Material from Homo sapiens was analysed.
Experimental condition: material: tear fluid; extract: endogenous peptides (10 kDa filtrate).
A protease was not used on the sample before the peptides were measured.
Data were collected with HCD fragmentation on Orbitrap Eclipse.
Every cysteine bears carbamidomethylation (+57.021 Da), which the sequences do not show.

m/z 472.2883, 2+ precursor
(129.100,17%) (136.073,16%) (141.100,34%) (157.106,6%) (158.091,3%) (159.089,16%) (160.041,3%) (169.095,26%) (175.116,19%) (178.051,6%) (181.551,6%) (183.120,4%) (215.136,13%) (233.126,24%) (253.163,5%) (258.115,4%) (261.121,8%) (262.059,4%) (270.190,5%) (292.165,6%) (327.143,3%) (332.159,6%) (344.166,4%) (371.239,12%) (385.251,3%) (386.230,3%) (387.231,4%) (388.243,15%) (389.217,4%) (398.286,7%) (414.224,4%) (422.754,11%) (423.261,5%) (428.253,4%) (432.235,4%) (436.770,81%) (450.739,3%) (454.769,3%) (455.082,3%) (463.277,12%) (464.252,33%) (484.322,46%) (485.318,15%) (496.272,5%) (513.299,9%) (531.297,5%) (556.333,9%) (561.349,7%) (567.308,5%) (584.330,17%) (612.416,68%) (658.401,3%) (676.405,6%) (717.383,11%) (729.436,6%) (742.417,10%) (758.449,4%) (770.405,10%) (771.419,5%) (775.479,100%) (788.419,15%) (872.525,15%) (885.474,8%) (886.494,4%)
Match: APYKLRPV
Certainty: 0.99
Chemical formula: C45H74N12O10; Share of listed intensity explained: 62%; Cleavages seen: 6 of 7; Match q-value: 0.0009; Protein match: Lactotransferrin (LTF, P02788); Species: Homo sapiens
Assigned peaks: imm. Y at 136.073; a2 at 141.100; b2 at 169.095; y2 at 215.136; PY-CO internal at 233.126; PY internal at 261.121; LR internal at 270.190; YK internal at 292.165; b3 at 332.159; y3 at 371.239; y6^2+ at 388.243; PYK internal at 389.217; KLR internal at 398.286; y7-NH3^2+ at 428.253; y7^2+ at 436.770; precursor-H2O^2+ at 463.277; y4 at 484.322; YKLR internal at 561.349; y5 at 612.416; PYKLR internal at 658.401; b6 at 729.436; y6-NH3 at 758.449; y6 at 775.479; y7 at 872.525